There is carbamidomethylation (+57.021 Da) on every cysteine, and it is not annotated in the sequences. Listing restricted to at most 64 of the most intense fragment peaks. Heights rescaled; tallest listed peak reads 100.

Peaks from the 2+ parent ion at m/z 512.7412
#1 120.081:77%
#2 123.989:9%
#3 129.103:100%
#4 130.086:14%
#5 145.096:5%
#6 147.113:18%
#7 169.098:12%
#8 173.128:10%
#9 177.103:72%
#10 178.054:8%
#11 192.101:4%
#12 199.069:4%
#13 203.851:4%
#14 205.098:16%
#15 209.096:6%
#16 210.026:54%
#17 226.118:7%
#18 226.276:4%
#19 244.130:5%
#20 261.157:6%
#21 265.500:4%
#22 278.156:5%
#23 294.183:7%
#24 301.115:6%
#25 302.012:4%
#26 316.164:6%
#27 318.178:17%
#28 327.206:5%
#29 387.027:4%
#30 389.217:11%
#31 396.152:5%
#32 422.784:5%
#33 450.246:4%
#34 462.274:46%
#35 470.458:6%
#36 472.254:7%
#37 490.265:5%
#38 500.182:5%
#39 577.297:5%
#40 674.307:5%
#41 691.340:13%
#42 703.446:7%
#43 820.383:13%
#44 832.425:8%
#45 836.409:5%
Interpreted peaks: y1-H2O = 129.10, F immonium = 120.08, a2 = 177.10, y1 = 147.11, y3 = 318.18, b2 = 205.10, y1-NH3 = 130.09, y7 = 691.34, y8 = 820.38, y4 = 389.22, y5-H2O = 472.25, y2 = 261.16, y7-NH3 = 674.31, y5 = 490.27, y6 = 577.30, y2-NH3 = 244.13
Ranking:
1. GFENSTAGNK | 0.90
Modified residues: none
Molecular formula: C42H65N13O17
Monoisotopic mass: 1023.4621 Da
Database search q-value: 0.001
Measured neutral mass: 1023.468 Da
Stretches of unproven order: G1-F2

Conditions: Sample details: organism: Clostridium kluyveri-dominated enrichment culture; material: cell pellet; medium: mineral medium. The protease used was trypsin. Mass spectrometer: Q Exactive. Fragmentation method: HCD.